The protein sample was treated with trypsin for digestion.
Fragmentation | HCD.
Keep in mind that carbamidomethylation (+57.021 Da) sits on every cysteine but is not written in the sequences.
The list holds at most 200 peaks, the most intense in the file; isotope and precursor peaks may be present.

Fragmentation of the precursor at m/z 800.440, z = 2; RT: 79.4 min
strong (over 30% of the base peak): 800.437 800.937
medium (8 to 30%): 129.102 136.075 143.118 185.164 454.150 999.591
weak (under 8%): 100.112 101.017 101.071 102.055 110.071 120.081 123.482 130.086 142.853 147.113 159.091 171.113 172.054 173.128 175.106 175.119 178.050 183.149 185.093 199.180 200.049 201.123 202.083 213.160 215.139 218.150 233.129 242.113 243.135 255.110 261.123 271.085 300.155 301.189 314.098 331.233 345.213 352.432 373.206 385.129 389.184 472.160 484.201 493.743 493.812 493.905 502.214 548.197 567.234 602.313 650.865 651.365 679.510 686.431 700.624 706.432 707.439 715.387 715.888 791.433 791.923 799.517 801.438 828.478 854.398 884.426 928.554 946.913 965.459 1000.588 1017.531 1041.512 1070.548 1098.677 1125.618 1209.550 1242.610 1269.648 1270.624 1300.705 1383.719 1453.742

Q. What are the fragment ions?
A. 101.071 is immonium Q, 102.055 is immonium E, 129.102 is y1-H2O, 130.086 is y1-NH3, 143.118 is a2, 147.113 is y1, 171.113 is b2, 201.123 is y2-NH3, 218.150 is y2, 300.155 is b3, 331.233 is y3, 484.201 is b5-H2O, 502.214 is b5, 650.865 is y12++, 651.365 is y12++ iso1, 686.431 is y6, 715.387 is y13++, 715.888 is y13++ iso1, 791.433 is prec-H2O++, 791.923 is prec-NH3++, 800.437 is prec++, 800.937 is prec++ iso1, 801.438 is prec++ iso2, 928.554 is y8, 999.591 is y9, 1000.588 is y9 iso1, 1070.548 is b10, 1269.648 is b12

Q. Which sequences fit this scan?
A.
1) GLESDVAELRAQLAK | 0.99

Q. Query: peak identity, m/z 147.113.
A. The ion y1 accounts for m/z 147.113: the last residue (K), charge 1+.

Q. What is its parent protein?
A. Lamin-B2 (LMNB2, Q03252), residues 172 to 186.

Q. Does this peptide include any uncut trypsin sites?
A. 1 missed, following R10.

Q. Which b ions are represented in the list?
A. b2, b3, b5, b10 and b12.